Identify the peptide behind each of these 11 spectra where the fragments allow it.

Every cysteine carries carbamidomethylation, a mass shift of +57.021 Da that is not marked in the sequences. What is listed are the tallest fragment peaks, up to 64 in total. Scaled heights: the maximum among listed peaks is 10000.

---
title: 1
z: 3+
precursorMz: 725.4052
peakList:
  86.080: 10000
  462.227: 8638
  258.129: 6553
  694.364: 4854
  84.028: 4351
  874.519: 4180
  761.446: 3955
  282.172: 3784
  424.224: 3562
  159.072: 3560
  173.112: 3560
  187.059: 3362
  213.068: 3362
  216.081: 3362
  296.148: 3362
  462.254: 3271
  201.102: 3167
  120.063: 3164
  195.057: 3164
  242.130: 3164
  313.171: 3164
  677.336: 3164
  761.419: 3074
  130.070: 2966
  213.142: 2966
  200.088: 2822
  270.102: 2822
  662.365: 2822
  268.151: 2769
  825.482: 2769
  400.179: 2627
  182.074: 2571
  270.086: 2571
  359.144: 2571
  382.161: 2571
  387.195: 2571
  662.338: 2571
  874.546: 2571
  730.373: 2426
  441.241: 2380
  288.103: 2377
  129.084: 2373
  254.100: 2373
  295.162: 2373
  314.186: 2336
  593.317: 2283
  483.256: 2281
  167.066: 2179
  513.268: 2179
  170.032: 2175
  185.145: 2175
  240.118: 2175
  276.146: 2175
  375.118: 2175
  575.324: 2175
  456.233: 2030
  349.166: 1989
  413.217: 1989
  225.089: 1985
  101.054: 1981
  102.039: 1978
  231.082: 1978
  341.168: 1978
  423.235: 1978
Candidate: QAIQSTTIAGETVIVSIWEK - 90%
Monoisotopic mass: 2173.1630 Da | Taxon: Bacillus subtilis | Observed mass: 2173.194 Da | Residues whose order the peaks leave open: Q1-Q4, S5-T7, I8-V13, W18-K20
Fragment matches: 130.070 y(2)-NH3^2, 423.235 b(4)-H2O, 424.224 b(4)-NH3, 441.241 b(4), 462.227 y(3), 575.324 y(4), 662.338 y(5), 730.373 b(7), 761.419 y(6), 874.519 y(7)

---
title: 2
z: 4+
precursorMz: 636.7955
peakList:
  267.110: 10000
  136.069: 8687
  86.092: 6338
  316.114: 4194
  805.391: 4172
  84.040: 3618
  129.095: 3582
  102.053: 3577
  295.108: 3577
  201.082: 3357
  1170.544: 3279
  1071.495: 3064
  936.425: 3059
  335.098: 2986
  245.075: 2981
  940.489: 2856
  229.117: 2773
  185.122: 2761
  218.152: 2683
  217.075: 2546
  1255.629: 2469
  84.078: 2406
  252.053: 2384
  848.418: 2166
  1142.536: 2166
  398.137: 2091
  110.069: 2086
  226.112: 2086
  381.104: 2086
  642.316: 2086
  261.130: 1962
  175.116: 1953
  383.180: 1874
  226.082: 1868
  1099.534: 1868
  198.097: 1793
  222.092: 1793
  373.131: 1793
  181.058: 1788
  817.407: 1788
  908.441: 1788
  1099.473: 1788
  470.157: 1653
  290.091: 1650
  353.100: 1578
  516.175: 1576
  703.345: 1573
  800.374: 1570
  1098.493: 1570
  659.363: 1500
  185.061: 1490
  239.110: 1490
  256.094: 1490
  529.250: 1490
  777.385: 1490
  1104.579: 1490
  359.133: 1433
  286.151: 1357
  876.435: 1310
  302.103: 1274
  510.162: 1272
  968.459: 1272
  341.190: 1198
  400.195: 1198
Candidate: MYLERENYAIDEAENGDEAIAK - 90%
Monoisotopic mass: 2543.1486 Da | Taxon: Bacillus subtilis | Observed mass: 2543.153 Da | Residues whose order the peaks leave open: M1-Y2, L3-N7, D11-E14, N15-I20, A21-K22
Fragment matches: 218.152 y(2), 295.108 b(2), 400.195 y(8)-H2O^2, 642.316 b(10)^2, 800.374 y(8)-NH3, 817.407 y(8), 936.425 b(7), 1071.495 a(8), 1099.473 b(8), 1142.536 a(9), 1170.544 b(9)

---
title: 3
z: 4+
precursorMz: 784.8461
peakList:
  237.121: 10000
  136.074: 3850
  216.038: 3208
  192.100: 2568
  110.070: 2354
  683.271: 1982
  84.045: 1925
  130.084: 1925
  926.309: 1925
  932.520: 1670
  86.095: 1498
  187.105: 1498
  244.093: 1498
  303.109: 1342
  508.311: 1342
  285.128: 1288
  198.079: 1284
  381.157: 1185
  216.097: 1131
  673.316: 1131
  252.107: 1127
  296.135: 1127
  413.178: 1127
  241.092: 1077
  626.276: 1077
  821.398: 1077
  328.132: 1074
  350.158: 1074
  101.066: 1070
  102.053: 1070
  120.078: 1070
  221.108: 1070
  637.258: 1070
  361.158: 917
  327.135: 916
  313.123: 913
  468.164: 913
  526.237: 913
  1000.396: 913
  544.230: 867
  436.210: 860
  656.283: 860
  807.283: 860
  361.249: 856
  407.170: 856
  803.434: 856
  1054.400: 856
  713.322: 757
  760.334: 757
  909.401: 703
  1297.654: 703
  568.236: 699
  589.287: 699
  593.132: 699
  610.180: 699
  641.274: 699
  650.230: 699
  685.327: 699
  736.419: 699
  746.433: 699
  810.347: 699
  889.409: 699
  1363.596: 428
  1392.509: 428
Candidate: TYGTGTHNDYQLQDVS(+79.97)QSEEGTHFTIK - 15%; alternatively TYGTGTHNDYQLQDVSQS(+79.97)EEGTHFTIK - 15%; alternatively TY(+79.97)GTGTHNDYQLQDVSQSEEGTHFTIK - 10%; alternatively TYGTGTHNDY(+79.97)QLQDVSQSEEGTHFTIK - 10%; alternatively something else - 50%
The peaks do not settle the modification site.
Observed mass: 3135.355 Da
Fragment matches, taking the likeliest candidate: 84.045 E-H2O immonium, 86.095 L/I immonium, 110.070 H immonium, 120.078 F immonium, 130.084 y(1)-NH3, 136.074 Y immonium, 216.097 internal-GTG, 237.121 a(2), 296.135 internal-GTH, 361.249 y(3), 508.311 y(4), 673.316 y(12)-H3PO4^2, 746.433 y(6), 803.434 y(7)

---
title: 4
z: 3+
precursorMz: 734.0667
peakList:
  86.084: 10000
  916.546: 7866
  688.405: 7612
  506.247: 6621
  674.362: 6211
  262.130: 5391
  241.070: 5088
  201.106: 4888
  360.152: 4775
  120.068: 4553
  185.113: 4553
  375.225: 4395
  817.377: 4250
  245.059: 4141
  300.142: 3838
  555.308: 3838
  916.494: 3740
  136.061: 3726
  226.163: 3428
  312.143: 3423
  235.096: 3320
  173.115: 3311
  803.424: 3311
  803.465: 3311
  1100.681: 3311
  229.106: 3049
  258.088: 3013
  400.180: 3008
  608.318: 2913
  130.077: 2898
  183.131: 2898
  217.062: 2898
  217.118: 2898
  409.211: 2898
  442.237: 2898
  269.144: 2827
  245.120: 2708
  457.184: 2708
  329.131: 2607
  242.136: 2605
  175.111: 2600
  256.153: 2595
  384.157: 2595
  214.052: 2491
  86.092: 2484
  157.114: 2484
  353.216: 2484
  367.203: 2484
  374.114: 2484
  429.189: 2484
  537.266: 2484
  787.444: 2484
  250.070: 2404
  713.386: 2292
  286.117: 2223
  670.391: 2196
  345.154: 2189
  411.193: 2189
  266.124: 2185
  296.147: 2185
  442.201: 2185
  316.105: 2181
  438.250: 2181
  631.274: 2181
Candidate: AALDAGASCLAVAILDEAISLR - 60%; alternatively something else - 40%
Observed mass: 2199.178 Da
Fragment matches: 442.237 b(5), 670.391 y(6)-H2O, 688.405 y(6), 803.424 y(7), 916.494 y(8)

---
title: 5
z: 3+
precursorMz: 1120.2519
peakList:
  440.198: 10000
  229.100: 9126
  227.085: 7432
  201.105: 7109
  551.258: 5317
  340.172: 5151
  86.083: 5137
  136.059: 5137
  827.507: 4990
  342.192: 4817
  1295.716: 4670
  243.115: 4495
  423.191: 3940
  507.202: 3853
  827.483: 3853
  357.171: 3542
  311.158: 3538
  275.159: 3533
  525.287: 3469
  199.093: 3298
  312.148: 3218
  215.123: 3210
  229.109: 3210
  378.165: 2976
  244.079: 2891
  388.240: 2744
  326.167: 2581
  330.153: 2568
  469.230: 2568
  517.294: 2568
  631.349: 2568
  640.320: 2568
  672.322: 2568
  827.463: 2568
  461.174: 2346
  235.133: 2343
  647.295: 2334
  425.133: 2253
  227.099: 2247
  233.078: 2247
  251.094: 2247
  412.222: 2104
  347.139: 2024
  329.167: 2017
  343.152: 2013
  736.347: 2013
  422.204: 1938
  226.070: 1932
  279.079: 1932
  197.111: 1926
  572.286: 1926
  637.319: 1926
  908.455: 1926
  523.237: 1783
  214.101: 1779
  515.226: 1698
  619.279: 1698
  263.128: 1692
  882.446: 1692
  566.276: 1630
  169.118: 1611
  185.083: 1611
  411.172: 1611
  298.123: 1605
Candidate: DIIETTSGTIDYVELYSYPELEPVNEIAGK - 60%; alternatively something else - 40%
Observed mass: 3357.734 Da
Fragment matches: 517.294 y(5), 572.286 b(5), 631.349 y(6), 827.463 y(8)

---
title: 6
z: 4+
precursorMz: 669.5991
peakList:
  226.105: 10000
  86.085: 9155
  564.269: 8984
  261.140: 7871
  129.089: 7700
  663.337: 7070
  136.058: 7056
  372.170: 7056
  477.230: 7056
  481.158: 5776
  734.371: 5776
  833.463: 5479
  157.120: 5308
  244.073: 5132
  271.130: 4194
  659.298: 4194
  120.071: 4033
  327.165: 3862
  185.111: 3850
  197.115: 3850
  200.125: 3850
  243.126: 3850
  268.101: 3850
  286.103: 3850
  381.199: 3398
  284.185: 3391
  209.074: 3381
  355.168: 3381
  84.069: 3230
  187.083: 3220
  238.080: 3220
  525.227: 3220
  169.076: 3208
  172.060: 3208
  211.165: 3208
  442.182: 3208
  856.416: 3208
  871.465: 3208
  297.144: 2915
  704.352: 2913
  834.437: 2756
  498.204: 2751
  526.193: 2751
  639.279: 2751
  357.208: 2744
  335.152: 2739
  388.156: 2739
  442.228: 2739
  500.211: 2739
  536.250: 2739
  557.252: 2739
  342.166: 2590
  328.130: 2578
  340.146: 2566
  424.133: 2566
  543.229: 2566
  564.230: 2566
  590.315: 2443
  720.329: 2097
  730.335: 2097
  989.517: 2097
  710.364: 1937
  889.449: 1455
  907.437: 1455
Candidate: AIVGVNGNYINIQDTNGVVAVSSENK - 60%; alternatively something else - 40%
Observed mass: 2674.367 Da
Fragment matches: 477.230 y(4), 564.269 y(5), 663.337 y(6), 734.371 y(7), 989.517 y(10)

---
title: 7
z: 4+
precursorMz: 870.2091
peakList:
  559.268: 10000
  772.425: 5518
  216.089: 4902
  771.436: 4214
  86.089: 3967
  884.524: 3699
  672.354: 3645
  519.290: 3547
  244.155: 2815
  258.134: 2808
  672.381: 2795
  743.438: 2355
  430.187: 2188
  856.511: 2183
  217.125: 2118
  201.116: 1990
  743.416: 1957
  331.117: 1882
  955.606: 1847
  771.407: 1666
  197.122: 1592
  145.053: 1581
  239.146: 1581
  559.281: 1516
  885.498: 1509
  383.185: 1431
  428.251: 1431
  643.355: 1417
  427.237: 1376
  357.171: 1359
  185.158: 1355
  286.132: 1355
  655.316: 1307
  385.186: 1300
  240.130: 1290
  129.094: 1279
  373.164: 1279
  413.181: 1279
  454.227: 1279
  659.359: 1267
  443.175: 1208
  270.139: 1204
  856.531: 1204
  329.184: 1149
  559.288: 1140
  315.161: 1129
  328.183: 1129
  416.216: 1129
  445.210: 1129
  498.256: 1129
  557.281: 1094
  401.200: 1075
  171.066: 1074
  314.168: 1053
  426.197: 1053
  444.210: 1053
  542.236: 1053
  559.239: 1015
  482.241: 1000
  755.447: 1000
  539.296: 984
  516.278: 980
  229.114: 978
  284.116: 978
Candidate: VRGMDIVIVTTANTDEEARELLTQVGM(+15.99)PFQK - 60%; alternatively something else - 40%
Observed mass: 3476.807 Da
Fragment matches: 239.146 b(2)-NH3, 519.290 y(4), 542.236 b(5)-NH3, 559.268 b(5), 655.316 b(6)-NH3, 672.354 b(6), 771.407 b(7)

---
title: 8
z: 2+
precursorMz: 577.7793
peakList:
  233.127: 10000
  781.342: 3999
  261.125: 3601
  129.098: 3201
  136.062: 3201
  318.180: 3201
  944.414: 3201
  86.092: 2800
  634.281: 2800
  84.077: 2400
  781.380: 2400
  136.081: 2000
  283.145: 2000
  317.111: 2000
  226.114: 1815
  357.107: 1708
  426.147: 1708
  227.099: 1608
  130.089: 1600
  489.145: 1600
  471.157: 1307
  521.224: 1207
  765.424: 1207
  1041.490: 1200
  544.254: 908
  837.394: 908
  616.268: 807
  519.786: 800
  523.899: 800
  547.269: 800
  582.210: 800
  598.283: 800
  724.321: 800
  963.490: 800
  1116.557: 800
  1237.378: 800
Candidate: IPYFSNDGNK - 90%
Monoisotopic mass: 1153.5404 Da | Taxon: Bacillus subtilis | Observed mass: 1153.544 Da | Residues whose order the peaks leave open: I1-P2, S5-D7, G8-K10
Fragment matches: 130.089 y(1)-NH3, 317.111 internal-SND, 318.180 y(3), 616.268 y(6)-H2O, 634.281 y(6), 781.342 y(7), 837.394 b(7), 944.414 y(8)

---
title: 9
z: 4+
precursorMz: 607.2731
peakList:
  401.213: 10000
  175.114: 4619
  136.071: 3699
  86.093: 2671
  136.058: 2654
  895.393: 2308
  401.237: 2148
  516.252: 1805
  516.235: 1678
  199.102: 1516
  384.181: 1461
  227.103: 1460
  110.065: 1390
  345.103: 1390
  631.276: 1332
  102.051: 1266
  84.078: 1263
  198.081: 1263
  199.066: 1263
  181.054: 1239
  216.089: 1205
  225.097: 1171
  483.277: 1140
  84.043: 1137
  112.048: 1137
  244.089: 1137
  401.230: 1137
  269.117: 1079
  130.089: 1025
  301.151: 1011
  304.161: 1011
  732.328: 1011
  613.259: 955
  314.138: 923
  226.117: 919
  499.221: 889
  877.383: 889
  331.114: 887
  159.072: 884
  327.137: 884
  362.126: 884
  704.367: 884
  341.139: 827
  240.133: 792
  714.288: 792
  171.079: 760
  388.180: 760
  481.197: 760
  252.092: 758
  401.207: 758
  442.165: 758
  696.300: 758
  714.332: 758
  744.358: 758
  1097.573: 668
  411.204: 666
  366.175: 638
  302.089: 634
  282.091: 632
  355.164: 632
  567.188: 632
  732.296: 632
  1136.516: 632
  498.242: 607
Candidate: KGDSQDTYLQSAGDESDLDPER - 90%
Monoisotopic mass: 2425.0517 Da | Taxon: Bacillus subtilis | Observed mass: 2425.063 Da | Residues whose order the peaks leave open: K1-D3, L9-Q10, S11-S16, D17-D19, E21-R22
Fragment matches: 301.151 b(3), 304.161 y(2), 384.181 y(3)-NH3, 388.180 b(4), 401.213 y(3), 499.221 b(5)-NH3, 516.235 b(5), 613.259 b(6)-H2O, 631.276 b(6), 732.328 b(7), 744.358 y(6), 877.383 b(8)-H2O, 895.393 b(8), 1136.516 b(10)

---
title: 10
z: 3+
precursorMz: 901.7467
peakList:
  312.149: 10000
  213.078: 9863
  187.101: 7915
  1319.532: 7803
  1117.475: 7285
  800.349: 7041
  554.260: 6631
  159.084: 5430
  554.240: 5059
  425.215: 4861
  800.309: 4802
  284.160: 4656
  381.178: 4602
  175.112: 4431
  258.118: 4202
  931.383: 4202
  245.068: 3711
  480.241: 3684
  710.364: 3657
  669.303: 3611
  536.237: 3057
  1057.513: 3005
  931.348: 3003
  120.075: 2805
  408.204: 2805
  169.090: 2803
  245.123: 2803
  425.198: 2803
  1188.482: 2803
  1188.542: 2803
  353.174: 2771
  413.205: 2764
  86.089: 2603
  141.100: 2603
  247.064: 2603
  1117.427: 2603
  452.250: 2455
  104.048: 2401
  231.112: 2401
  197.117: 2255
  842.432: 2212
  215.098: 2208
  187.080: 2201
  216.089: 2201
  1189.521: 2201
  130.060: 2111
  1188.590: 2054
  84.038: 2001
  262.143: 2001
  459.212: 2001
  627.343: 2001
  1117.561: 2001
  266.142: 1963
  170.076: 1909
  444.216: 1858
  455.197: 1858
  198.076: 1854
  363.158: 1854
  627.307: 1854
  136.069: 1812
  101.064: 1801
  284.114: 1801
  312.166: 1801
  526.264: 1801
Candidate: DVPAPDVFTNSQIMAWMMDEYSR - 90%
Monoisotopic mass: 2702.1815 Da | Taxon: Bacillus subtilis | Observed mass: 2702.218 Da | Residues whose order the peaks leave open: D1-V2, A4-P5, D6-I13, M18-D19, Y21-R23
Fragment matches: 215.098 b(2), 245.123 y(2)-NH3, 284.160 a(3), 312.149 b(3), 425.215 y(3), 480.241 b(5), 536.237 y(4)-H2O, 554.260 y(4), 627.307 internal-PAPDVF, 800.309 y(6), 931.348 y(7), 1117.427 y(8), 1188.482 y(9), 1319.532 y(10)

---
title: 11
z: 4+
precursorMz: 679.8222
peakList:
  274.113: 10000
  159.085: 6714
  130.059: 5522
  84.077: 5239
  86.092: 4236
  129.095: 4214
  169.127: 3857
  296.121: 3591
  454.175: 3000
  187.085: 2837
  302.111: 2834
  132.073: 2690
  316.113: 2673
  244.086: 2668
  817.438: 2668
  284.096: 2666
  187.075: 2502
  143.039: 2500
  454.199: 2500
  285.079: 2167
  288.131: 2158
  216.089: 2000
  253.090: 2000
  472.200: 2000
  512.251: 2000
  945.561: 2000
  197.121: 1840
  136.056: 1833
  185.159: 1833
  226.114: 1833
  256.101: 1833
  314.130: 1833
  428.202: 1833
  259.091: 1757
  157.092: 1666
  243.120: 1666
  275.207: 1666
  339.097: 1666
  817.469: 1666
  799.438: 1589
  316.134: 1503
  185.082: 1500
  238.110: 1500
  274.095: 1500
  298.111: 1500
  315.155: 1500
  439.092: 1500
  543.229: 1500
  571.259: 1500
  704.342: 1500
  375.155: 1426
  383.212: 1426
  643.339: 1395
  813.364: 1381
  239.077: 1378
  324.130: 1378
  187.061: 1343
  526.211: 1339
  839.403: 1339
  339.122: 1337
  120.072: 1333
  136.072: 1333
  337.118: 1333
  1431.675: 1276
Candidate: DWPSEGTPVWEWDADKGEENIKK - 60%; alternatively something else - 40%
Observed mass: 2715.260 Da
Fragment matches: 274.113 a(2), 275.207 y(2), 302.111 b(2), 799.438 y(7)-H2O, 817.438 y(7)

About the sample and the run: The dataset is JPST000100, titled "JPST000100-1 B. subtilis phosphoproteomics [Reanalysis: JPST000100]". This one is from Bacillus subtilis. Digestion enzyme: trypsin. Recorded on TripleTOF 5600.